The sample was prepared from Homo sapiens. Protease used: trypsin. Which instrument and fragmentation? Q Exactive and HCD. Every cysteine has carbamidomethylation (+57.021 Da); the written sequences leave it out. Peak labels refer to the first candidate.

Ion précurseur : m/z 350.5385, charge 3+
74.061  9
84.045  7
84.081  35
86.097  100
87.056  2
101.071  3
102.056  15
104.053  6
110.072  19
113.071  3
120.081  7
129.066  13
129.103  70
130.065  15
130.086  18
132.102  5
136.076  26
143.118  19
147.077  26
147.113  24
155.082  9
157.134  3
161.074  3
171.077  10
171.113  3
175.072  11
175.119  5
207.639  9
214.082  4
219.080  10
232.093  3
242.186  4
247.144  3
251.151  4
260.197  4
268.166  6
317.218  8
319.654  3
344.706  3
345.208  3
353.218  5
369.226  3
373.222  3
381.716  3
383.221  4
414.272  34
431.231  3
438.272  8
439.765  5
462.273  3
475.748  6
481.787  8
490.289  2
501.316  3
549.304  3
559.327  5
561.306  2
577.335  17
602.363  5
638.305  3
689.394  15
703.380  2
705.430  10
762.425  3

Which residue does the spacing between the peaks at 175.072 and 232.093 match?
Spacing 57.021 -> glycine (G), residue mass 57.021.

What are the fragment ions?
y(1) at 147.113, y(1)++ at 74.061, y(2) at 260.197, y(3) at 317.218, y(4) at 414.272, y(4)++ at 207.639, y(5) at 577.335, y(6) at 705.430, y(6)++ at 353.218, y(8)++ at 438.272, y(9)++ at 481.787, b(2) at 175.072, b(3) at 232.093, y(1)-H2O at 129.103, y(1)-NH3 at 130.086, y(2)-H2O at 242.186, y(6)-NH3++ at 344.706, b(3)-H2O at 214.082, a(2) at 147.077, int. GL-CO at 143.118, int. PG at 155.082, int. GL at 171.113, int. PGI at 268.166, int. YPGI at 431.231, int. GLKY at 462.273, Imm-K-NH3 at 84.081, Imm-L/I at 86.097, Imm-Y at 136.076

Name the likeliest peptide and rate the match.
SSGLKYPGIK (99%)

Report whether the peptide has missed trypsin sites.
No cut occurred after K5, so the count is 1.

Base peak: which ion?
m/z 86.097 is assigned as Imm-L/I, that is, the immonium ion of leucine or isoleucine.

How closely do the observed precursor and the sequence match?
Using the theoretical m/z of 350.5378, one obtains an error of +1.9 ppm.